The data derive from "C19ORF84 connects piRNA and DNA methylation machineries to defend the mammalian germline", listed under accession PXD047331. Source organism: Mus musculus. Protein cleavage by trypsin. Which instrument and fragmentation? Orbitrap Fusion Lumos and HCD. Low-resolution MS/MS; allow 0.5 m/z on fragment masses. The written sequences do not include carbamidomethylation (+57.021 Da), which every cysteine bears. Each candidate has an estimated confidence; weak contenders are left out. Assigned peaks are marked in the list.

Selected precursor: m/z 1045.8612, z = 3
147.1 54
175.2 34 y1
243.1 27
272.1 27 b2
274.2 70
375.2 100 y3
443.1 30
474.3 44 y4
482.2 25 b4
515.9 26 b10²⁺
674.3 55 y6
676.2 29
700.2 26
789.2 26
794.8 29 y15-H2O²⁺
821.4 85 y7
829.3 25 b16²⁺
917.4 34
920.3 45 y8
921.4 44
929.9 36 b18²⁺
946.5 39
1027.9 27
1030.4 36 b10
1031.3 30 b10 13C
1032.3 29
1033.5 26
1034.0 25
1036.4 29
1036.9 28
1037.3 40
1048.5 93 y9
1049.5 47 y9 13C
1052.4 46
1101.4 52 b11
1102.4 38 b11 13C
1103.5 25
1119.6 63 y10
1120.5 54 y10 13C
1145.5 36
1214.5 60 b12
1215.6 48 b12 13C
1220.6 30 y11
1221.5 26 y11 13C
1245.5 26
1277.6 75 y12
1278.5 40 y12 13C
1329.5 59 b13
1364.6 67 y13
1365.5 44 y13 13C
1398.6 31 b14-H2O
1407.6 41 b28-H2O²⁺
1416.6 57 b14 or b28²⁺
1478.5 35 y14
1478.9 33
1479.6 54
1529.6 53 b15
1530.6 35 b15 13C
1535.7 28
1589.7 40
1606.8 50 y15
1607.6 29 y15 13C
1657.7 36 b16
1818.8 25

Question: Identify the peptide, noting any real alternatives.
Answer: RDPLASTSSDALDSLQNSGTAQVFSLVAER 0.99

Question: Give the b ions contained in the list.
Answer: b2, b4, b10, b11, b12, b13, b15, b16 and b18.

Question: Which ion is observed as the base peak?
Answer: It is y3 at m/z 375.2: the last 3 residues (AER), charge 1+.

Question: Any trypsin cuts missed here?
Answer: Yes, 1: after R1.